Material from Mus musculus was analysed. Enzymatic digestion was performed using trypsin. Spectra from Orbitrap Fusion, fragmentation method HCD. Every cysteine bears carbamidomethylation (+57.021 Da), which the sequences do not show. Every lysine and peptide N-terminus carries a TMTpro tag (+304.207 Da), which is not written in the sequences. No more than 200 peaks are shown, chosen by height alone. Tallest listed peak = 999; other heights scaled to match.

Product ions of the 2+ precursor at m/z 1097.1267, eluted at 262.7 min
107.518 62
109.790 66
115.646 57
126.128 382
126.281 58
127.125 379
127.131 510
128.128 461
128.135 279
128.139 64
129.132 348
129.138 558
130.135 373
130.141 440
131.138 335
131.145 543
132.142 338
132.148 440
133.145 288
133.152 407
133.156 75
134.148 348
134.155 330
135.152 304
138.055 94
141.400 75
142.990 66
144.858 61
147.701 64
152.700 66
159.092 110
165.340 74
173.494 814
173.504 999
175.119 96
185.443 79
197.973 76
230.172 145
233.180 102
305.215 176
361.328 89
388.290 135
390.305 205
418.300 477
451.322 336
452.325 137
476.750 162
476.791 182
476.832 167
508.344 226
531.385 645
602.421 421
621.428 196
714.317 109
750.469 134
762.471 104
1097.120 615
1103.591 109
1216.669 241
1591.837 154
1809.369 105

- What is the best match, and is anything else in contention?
  LLAPDCEIVQELGK (confidence 99%)

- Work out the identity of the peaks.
  126.128 is reporter ion, 127.125 is reporter ion, 127.131 is reporter ion, 128.128 is reporter ion, 128.135 is reporter ion, 128.139 is reporter ion, 129.132 is reporter ion, 129.138 is reporter ion, 130.135 is reporter ion, 130.141 is reporter ion, 131.138 is reporter ion, 131.145 is reporter ion, 132.142 is reporter ion, 132.148 is reporter ion, 133.145 is reporter ion, 133.152 is reporter ion, 133.156 is reporter ion, 134.148 is reporter ion, 134.155 is reporter ion, 135.152 is reporter ion, 305.215 is intact tag, 390.305 is a1, 418.300 is b1, 451.322 is y1, 452.325 is y1 isotope, 508.344 is y2, 531.385 is b2, 602.421 is b3, 621.428 is y3, 714.317 is internal-PDCEIV, 750.469 is y4, 1216.669 is b8, 1591.837 is y11

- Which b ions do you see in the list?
  b1, b2, b3 and b8.